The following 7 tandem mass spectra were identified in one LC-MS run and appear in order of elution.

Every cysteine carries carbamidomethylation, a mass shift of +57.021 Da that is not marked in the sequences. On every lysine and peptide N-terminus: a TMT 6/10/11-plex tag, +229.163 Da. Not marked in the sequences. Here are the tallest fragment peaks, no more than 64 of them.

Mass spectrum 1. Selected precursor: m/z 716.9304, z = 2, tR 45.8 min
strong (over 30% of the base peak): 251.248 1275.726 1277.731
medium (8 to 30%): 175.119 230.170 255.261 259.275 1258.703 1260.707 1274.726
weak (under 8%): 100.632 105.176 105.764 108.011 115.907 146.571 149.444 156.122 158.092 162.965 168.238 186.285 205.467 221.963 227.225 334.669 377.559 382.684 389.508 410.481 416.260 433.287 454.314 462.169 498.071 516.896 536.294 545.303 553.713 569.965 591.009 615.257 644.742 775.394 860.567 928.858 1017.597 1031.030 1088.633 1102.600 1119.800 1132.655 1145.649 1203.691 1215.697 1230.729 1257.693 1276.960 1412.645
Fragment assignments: 158.09 = y1-17, 175.12 = y1, 230.17 = cleaved tag, 416.26 = y4, 545.30 = y5, 775.39 = y7, 1017.60 = b5, 1088.63 = b6, 1132.66 = y8, 1145.65 = b7
Best candidate: AKTEEAGLR
Probability: 90%
Other possibilities: none found

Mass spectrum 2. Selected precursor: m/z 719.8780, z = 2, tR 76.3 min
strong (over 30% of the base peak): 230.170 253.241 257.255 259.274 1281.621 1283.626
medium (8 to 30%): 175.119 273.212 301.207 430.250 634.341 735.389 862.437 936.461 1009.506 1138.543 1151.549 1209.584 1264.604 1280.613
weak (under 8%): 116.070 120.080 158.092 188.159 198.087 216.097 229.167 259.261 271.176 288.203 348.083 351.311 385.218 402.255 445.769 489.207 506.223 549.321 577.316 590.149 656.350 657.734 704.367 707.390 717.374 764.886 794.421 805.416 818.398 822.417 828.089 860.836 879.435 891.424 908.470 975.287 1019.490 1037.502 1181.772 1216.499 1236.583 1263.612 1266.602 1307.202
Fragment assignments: 120.08 = immonium F, 158.09 = y1-17, 175.12 = y1, 198.09 = internal-GGT-18, 216.10 = internal-GGT, 230.17 = cleaved tag, 271.18 = y2-17, 273.21 = a1, 288.20 = y2, 301.21 = b1, 385.22 = y3-17, 402.26 = a2, 430.25 = b2, 549.32 = a3, 577.32 = b3, 634.34 = b4, 704.37 = y7, 707.39 = a5, 717.37 = b5-18, 735.39 = b5, 794.42 = a6, 805.42 = y8, 822.42 = b6, 862.44 = y9, 879.44 = b7, 908.47 = a8, 936.46 = b8, 1009.51 = y10, 1019.49 = b9-18, 1037.50 = b9, 1138.54 = y11, 1151.55 = b10
Best candidate: AEFGTSGGTNIR
Probability: 99%
Other possibilities: none found

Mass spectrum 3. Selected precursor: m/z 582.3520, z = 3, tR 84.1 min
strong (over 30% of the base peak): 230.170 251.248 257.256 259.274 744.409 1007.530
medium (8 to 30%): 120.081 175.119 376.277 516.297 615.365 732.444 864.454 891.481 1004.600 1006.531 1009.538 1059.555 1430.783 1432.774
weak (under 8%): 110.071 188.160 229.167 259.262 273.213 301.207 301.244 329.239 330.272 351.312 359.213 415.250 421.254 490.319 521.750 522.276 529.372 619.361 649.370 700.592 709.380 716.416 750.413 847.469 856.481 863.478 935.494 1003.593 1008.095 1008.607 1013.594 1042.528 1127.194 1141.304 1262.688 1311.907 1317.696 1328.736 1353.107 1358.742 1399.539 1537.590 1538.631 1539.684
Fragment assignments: 230.17 = cleaved tag, 301.24 = a1, 329.24 = b1, 376.28 = y1, 490.32 = y2, 619.36 = y3, 732.44 = y4, 847.47 = y5, 1013.59 = b5, 1042.53 = y7-17, 1059.56 = y7
Best candidate: VKPDDLENK
Probability: 90%
Other possibilities: none found

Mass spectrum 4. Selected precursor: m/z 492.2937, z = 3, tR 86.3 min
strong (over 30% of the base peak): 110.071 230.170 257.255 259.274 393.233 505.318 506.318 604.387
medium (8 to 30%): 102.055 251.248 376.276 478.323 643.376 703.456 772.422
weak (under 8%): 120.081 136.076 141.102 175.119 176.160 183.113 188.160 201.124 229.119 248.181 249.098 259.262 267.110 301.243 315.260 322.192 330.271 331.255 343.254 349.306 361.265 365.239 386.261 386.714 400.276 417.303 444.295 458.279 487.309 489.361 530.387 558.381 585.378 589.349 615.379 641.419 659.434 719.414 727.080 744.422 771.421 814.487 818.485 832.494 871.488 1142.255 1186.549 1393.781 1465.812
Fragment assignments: 102.06 = immonium E, 110.07 = immonium H, 136.08 = immonium Y, 201.12 = internal-EV-28, 229.12 = internal-EV, 230.17 = cleaved tag, 249.10 = internal-HE-18, 267.11 = internal-HE, 322.19 = b3^2, 365.24 = a1, 376.28 = y1, 386.71 = b4^2, 393.23 = b1, 478.32 = a2, 487.31 = y2-18, 505.32 = y2, 506.32 = b2, 604.39 = y3, 615.38 = a3, 643.38 = b3, 703.46 = y4, 744.42 = a4, 772.42 = b4, 814.49 = y5-18, 832.49 = y5, 871.49 = b5
Best candidate: YLHEVVEK
Probability: 99%
Other possibilities: none found

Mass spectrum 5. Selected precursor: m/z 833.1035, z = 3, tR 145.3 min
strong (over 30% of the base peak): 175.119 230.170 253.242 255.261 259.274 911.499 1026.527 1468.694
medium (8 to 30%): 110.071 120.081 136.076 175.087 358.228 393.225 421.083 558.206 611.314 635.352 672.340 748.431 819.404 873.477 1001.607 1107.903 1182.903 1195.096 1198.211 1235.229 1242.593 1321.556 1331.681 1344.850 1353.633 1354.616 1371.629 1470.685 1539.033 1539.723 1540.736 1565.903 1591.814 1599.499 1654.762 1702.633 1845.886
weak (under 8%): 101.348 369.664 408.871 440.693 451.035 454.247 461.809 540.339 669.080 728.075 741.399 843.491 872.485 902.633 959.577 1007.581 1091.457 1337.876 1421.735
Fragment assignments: 120.08 = immonium F, 136.08 = immonium Y, 175.12 = y1, 230.17 = cleaved tag, 358.23 = b1, 393.23 = y3, 558.21 = internal-PETDD, 635.35 = y5, 748.43 = y6, 911.50 = y7, 1026.53 = y8, 1242.59 = y10, 1353.63 = y11-18, 1354.62 = y11-17, 1371.63 = y11, 1468.69 = y12, 1539.72 = y13, 1540.74 = y13 M+1
Best candidate: QKENAPETDDYLLEAFR
Probability: 99%
Other possibilities: none found

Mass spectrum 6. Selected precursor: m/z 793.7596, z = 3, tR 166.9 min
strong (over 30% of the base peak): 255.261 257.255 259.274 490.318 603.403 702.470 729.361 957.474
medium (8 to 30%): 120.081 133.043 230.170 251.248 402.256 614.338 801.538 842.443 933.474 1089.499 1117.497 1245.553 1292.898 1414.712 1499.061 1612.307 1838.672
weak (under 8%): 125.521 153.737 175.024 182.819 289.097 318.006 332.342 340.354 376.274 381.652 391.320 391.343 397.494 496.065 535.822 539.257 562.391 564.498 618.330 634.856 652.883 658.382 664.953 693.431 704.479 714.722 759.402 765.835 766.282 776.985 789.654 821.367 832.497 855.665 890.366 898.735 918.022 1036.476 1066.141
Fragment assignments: 120.08 = immonium F, 133.04 = immonium C(cam), 230.17 = cleaved tag, 289.10 = internal-CQ, 376.27 = y1, 402.26 = b2, 490.32 = y2, 603.40 = y3, 614.34 = b4, 702.47 = y4, 729.36 = b5, 801.54 = y5, 842.44 = b6, 957.47 = b7, 1089.50 = a8, 1117.50 = b8, 1245.55 = b9
Best candidate: TAPDDIDCQFSVVVINK
Probability: 99%
Other possibilities: none found

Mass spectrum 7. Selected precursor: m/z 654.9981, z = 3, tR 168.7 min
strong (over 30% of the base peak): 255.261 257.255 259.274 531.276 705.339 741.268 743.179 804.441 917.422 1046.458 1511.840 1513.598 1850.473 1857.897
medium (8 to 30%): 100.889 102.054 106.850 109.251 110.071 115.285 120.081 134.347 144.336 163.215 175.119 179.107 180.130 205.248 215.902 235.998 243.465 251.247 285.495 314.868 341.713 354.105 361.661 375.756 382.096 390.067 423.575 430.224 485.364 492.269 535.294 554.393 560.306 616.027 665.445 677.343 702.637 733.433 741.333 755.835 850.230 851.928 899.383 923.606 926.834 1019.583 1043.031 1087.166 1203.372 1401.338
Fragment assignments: 102.05 = immonium E, 175.12 = y1, 531.28 = b2, 677.34 = a4, 705.34 = b4, 804.44 = y7, 917.42 = b6, 1046.46 = b7
Best candidate: WDSSPDELSNAMIIR
Probability: 90%
Other possibilities: none found

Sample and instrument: Sample: Mytilus galloprovincialis. Sample conditions: run type: fraction series; material: gills; mixed conditions: control, solvent control (acetone) and TDCPP 10 µg/L at 7 and 28 days; extract: high pH reversed-phase peptide fraction; fraction: fraction 4. Digested with trypsin. The mass spectrometer used for acquisition was LTQ Orbitrap Elite.